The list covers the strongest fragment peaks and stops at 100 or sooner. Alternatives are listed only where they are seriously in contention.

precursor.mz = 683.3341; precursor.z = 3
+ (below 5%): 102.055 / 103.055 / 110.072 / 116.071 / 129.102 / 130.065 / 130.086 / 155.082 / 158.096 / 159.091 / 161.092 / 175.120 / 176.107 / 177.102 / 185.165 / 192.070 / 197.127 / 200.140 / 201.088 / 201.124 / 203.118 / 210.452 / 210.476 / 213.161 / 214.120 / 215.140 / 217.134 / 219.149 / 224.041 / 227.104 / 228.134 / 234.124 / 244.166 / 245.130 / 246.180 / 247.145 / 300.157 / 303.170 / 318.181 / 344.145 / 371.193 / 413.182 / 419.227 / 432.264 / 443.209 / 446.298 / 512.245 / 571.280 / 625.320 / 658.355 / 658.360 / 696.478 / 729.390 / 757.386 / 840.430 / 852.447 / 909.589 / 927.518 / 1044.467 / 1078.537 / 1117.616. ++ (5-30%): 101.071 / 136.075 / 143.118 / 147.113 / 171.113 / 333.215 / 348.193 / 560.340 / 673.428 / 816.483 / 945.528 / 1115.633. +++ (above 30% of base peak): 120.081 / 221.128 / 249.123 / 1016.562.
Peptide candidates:
#1 FPFVHEADTFQAPEWVK, 90%
Calculated monoisotopic mass: 2046.9840 Da
Mass error: -1.7 ppm
Intensity explained: 18%
Measured neutral mass: 2046.980 Da
Order not shown by the fragments: F1-P2, F3-T9, F10-Q11, P13-E14
Assigned peaks:
y1 +K	147.11
y2 +V	246.18
y3 +W	432.26
y5 +PE	658.36
y6 +A	729.39
b2 +FP	245.13
b9	1044.47
y1-H2O	129.10
y1-NH3	130.09
y7-NH3	840.43
a2	217.13
imm(Q)	101.07
imm(E)	102.06
imm(H)	110.07
imm(F)	120.08
imm(W)	159.09

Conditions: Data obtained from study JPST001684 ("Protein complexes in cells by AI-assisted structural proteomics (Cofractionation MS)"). The sample under study is from Bacillus subtilis subsp. subtilis str. 168. Enzyme used for proteolysis: trypsin. MS used: Q Exactive.